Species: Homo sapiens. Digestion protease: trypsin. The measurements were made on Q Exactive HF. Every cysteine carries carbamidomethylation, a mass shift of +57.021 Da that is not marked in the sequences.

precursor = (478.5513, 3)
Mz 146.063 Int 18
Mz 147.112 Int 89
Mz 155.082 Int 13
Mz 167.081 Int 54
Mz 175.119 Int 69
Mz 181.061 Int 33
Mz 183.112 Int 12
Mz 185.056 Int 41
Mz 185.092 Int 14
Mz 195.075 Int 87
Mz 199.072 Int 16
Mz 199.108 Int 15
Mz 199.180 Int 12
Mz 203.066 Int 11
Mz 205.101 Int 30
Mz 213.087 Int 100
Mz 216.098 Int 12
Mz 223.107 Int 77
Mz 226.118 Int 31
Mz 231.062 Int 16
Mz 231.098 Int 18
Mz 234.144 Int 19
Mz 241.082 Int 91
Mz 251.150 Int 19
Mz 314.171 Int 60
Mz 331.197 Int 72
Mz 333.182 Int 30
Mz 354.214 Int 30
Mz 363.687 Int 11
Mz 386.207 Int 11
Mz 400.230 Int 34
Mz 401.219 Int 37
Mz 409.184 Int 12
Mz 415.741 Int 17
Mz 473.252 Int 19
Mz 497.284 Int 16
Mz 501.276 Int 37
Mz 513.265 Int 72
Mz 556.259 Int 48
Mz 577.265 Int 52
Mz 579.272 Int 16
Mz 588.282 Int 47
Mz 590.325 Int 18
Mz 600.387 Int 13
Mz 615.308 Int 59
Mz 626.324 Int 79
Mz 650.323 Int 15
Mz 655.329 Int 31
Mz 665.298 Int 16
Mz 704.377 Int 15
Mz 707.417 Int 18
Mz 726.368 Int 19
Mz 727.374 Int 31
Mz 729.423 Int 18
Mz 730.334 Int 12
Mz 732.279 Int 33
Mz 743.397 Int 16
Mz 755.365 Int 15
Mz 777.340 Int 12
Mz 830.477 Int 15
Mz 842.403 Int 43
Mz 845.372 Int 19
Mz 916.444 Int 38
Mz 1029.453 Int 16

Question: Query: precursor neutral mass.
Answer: By the relation M = (m/z − 1.00728) × 3, M is 1432.632 Da.

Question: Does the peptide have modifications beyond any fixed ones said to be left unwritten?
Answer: No modifications to list.

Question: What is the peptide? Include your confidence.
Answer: EEDDDTERLPSK
Assignment confidence: 0.99

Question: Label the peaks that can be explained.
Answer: y1+ = 147.112; a2+ = 231.098; y2+ = 234.144; b2-H2O+ = 241.082; y3-NH3+ = 314.171; y3+ = 331.197; y7++ = 415.741; y8++ = 473.252; y10-H2O++ = 579.272; y10++ = 588.282; y5+ = 600.387; y6+ = 729.423; y7+ = 830.477

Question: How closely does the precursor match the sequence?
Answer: Expected m/z 478.5512; deviation +0.2 ppm.

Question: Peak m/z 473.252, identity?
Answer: It is y8++ at m/z 473.252: the last 8 residues (DTERLPSK), charge 2+.

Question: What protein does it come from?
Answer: Protein canopy homolog 4 (CNPY4, Q8N129), residues 26 to 37.

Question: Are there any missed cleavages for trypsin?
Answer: Uncut after R8; total 1.